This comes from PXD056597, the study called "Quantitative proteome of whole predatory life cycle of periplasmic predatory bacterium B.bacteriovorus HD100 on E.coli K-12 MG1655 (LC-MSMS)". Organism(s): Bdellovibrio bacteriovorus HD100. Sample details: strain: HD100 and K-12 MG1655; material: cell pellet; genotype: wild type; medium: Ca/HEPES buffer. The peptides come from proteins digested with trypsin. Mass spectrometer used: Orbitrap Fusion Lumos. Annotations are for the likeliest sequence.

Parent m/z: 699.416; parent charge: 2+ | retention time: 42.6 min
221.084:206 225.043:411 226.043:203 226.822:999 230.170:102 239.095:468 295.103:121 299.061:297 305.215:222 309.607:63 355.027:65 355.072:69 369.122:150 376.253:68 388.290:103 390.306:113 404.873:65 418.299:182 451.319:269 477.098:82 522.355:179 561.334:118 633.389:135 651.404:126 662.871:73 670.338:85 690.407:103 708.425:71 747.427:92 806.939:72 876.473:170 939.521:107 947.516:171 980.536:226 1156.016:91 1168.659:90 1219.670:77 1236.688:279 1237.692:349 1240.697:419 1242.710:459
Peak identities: 451.319 [y1 +K[TMTpro]]; 522.355 [y2 +A]; 651.404 [y3 +E]; 980.536 [y7]; 418.299 [b1 +[TMTpro]-I]; 633.389 [b4 +SGA]; 747.427 [b5 +N]; 876.473 [b6 +E]; 947.516 [b7 +A]; 390.306 [a1]; 690.407 [prec-18^2+]; 305.215 [whole tag]
Peptide call: [TMTpro]-ISGANEAK[TMTpro]
Confidence in the match: confident
Could also be: nothing close
Mods: a TMTpro tag on the N-terminus and a TMTpro tag on K8
Molecular formula: C48[13C]14H106N12[15N]4O19
Monoisotopic mass: 1396.8171 Da
Explained intensity: 26%
Backbone bonds with an ion: 5 of 7
From protein: Putative cell surface protein (Bd2400, Q6MKJ0)
Position in protein: 226-233
Species: Bdellovibrio bacteriovorus
Precursor neutral mass: 1396.817 Da